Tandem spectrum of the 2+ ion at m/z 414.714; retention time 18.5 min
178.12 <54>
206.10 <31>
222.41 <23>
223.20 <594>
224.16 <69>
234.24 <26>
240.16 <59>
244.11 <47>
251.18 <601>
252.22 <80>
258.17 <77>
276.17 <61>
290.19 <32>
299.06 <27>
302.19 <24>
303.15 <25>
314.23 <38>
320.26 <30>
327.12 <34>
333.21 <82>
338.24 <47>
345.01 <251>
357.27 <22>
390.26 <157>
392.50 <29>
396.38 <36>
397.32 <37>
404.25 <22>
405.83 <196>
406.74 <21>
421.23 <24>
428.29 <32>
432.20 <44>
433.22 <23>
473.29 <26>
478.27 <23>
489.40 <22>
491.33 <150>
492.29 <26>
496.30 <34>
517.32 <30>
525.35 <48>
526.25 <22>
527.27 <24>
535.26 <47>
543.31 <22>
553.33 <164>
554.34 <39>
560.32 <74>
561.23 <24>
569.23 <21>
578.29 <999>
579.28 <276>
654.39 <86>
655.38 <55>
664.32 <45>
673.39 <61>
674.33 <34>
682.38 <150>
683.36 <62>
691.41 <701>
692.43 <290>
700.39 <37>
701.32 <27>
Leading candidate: HLSTGGEK
Confidence: high, 99%
Explained intensity: 78%
Backbone bonds with an ion: 7 of 7
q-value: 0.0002
Measured neutral mass: 827.413 Da
Stretches of unproven order: none
Peak identities: 223.20 a2, 251.18 b2, 258.17 y2-H2O, 276.17 y2, 320.26 b3-H2O, 333.21 y3, 338.24 b3, 390.26 y4, 405.83 prec-H2O++, 421.23 b4-H2O, 473.29 y5-H2O, 478.27 b5-H2O, 491.33 y5, 492.29 y5 iso1, 496.30 b5, 535.26 b6-H2O, 553.33 b6, 554.34 b6 iso1, 560.32 y6-H2O, 578.29 y6, 579.28 y6 iso1, 654.39 a7, 664.32 b7-H2O, 673.39 y7-H2O, 682.38 b7, 683.36 b7 iso1, 691.41 y7, 692.43 y7 iso1

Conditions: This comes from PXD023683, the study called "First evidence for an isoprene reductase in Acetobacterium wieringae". Conditions of this sample: organism: enrichment culture (Acetobacterium wieringae and Comamonas sp.); material: cells; medium: H2/bicarbonate minimal medium; treatment: no isoprene; time: 10 days. Digestion protease: trypsin. Data were collected with HCD fragmentation on Orbitrap Fusion Lumos. Fragments were measured at unit resolution, so match them within 0.5 m/z.